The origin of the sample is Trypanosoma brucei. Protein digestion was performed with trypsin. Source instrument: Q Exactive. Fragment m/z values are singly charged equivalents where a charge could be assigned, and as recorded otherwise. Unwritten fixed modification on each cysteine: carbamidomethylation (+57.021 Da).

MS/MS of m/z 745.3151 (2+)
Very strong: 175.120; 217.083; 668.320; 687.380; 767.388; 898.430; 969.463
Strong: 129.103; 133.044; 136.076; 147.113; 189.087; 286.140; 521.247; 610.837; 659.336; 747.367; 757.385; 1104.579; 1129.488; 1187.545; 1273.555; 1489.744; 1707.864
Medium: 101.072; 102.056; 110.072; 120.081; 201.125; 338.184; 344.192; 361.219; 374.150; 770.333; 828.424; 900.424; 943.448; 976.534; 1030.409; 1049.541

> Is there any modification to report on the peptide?
No, nothing to report.

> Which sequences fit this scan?
- SESGCAMVFCSVR (0.99)

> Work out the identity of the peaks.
[(969.463, "y8"), (668.320, "y5"), (898.430, "y7"), (767.388, "y6"), (217.083, "b2"), (175.120, "y1"), (1273.555, "y11"), (1129.488, "y9"), (189.087, "a2"), (521.247, "y4"), (133.044, "imm. C(cam)"), (120.081, "imm. F"), (102.056, "imm. E"), (344.192, "y3-NH3"), (361.219, "y3")]

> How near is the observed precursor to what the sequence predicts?
The theoretical value, m/z 745.3153, yields a relative error of -0.2 ppm.

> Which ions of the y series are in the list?
y1, y3, y4, y5, y6, y7, y8, y9 and y11.

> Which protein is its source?
SET domain-containing protein (Tb10.6k15.2470, Q38AF8), residues 114 to 126.